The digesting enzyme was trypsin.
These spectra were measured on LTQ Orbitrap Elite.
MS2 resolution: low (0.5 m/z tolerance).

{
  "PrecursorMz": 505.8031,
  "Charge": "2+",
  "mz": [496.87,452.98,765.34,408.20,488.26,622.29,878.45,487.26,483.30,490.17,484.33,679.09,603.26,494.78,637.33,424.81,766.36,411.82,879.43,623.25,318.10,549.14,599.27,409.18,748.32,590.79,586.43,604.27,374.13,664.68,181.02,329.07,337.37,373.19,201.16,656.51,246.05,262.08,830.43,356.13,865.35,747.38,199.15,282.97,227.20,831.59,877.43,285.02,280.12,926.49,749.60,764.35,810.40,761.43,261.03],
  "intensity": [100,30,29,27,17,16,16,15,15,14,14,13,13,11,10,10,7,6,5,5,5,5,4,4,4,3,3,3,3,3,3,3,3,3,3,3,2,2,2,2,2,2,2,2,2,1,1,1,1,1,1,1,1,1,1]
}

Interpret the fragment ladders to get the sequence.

Converting the precursor at m/z 505.8031 (2+) to neutral mass gives 1009.592 Da.

y ladder (C-terminus first), start = water + proton (19.018):
y 181.02: +162.00 = a gap (residues unknown)
y 280.12: +99.10 = V
y 408.20: +128.08 = possibly K/Q, or A + G
y 637.33: +229.13 = possibly D + N, or K/Q + T
y 765.34: +128.01 = K/Q
y 878.45: +113.11 = L/I
MH+ minus the last y ion: 132.15 = a gap (residues unknown)

From a start of one proton (1.007), the b ions read from the N-terminal end:
b2 246.05: +245.04 = possibly M + N
b4 488.26: +242.21 = possibly E + L/I, or K/Q + N
b5 603.26: +115.00 = D
b 830.43: +227.17 = possibly A + R, or K/Q + V, or L/I + N
Remaining mass between the last b ion and MH+ - H2O: 162.16 = a gap (residues unknown)

The complement of y 637.33 lies 113.98 from b 488.26: N

What the steps support is {132.15}L(K/Q)ND{128.08}V{162.00}; they leave the rest open. L = Leu or Ile.

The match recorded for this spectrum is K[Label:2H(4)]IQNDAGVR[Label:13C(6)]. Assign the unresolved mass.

132.15 Da is K[Label:2H(4)], whose residues add up to 132.120.
128.08 Da is AG, whose residues add up to 128.059.
162.00 Da is R[Label:13C(6)], whose residues add up to 162.121.
Calculated mass 1009.591 Da; observed 1009.592 Da.

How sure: 0.99
Peak labels: y1 (181.02); b2 (246.05); y2 (280.12); b3-H2O (356.13); y4 (408.20); y4+i (409.18); b4 (488.26); prec-H2O²⁺ (496.87); b5 (603.26); b5+i (604.27); y6 (637.33); y7-H2O (747.38); y7-NH3 (748.32); y7 (765.34); y7+i (766.36); b8 (830.43); b8+i (831.59); y8 (878.45); y8+i (879.43)